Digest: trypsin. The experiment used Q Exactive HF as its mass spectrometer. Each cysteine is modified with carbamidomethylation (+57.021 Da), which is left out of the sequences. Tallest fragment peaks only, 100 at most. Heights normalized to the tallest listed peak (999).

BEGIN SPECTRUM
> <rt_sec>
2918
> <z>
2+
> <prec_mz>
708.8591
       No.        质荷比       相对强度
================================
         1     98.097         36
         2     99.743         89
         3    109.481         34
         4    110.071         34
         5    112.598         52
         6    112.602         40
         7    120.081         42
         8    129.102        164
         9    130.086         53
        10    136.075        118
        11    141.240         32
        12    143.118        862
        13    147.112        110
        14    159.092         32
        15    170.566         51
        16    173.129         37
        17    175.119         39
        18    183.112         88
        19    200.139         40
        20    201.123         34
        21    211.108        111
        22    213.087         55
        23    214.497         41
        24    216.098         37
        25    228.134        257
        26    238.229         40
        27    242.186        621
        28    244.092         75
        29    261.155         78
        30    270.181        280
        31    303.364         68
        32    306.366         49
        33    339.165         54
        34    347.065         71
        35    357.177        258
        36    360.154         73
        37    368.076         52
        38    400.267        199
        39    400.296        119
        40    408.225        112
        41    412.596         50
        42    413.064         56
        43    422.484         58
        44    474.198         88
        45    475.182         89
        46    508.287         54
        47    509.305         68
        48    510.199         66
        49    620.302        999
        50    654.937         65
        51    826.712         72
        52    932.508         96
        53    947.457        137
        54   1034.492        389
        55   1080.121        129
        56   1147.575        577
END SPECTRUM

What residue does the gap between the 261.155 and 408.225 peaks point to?
Gap: 147.070 | Match: phenylalanine (F) | Residue mass: 147.068

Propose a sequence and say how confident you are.
LNELNNVPDFNK [firm]

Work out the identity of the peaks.
ion	m/z
imm(F)	120.081
y1-H2O+	129.102
y1-NH3+	130.086
y1+	147.112
a2+	200.139
b2-NH3+	211.108
b2+	228.134
y2+	261.155
b3-H2O+	339.165
b3+	357.177
int PDF	360.154
y3+	408.225
int PDFN	474.198
y5+	620.302
y8+	947.457

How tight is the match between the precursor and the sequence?
We calculate m/z 708.8595, so the error is -0.6 ppm.